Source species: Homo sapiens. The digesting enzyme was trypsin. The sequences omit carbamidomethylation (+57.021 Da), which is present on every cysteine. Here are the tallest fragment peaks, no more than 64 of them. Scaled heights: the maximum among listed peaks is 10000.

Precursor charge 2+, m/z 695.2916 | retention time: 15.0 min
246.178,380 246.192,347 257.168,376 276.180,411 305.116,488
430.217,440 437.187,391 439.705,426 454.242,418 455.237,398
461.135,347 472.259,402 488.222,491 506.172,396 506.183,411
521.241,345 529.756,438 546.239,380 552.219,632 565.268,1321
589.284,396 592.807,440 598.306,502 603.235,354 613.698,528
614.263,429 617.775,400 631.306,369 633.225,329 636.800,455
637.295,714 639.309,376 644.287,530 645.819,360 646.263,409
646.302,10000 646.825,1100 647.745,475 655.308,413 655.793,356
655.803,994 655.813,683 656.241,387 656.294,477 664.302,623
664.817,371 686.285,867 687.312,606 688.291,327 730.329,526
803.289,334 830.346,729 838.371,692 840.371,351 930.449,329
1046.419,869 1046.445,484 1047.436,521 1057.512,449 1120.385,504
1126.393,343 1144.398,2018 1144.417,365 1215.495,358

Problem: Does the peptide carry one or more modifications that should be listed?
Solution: Yes, list phosphorylation on S3.

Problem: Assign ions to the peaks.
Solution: [(246.178, "y2 +VK"), (838.371, "y7"), (1120.385, "y9 +S[Phospho]D"), (437.187, "b3 +RLS[Phospho]"), (552.219, "b4 +D"), (1144.398, "b9"), (454.242, "b4-98"), (614.263, "b5-98"), (830.346, "b7-98"), (506.183, "b8-18^2"), (1046.419, "b9-98"), (1126.393, "b9-18"), (646.302, "p-98^2"), (686.285, "p-18^2")]

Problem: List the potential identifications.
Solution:
1. RLS[Phospho]DCESTDVK [0.98]

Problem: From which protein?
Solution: Probable helicase senataxin (SETX, Q7Z333), residues 1364 to 1374.

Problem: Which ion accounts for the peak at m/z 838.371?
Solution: The signal at m/z 838.371 is annotated y7: the last 7 residues (CESTDVK), charge 1+.